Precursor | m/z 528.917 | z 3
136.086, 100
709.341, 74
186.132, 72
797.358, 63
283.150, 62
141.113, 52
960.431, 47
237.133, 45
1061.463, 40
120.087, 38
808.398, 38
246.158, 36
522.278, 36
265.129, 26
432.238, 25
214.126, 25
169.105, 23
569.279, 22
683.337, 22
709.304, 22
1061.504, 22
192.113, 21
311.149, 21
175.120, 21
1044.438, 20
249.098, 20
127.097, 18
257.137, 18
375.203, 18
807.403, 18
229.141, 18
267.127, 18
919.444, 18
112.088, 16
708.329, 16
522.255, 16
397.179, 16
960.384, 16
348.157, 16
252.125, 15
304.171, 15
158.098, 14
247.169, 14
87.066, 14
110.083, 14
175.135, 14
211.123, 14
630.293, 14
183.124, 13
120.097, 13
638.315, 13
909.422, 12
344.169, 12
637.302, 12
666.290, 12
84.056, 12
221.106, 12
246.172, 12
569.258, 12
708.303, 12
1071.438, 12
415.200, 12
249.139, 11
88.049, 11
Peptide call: NVFYTYNNHQER (prob. 90%)
Chemical formula: C70H97N21O22
Calculated mass: 1583.7117 Da
Intensity explained: 16%
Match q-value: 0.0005
Precursor neutral mass: 1583.729 Da
Residues whose order the peaks leave open: N1-Y4, H9-E11
Peak assignments: 112.088 is imm R-NH3 | 175.120 is y1 | 415.200 is y3-NH3 | 569.279 is y4 | 666.290 is y5-NH3 | 797.358 is y6 | 960.431 is y7 | 1044.438 is y8-NH3 | 1061.463 is y8

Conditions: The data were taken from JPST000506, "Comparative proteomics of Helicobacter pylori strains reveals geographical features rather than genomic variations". Sample conditions: organism: Helicobacter pylori. The proteins were cleaved with trypsin.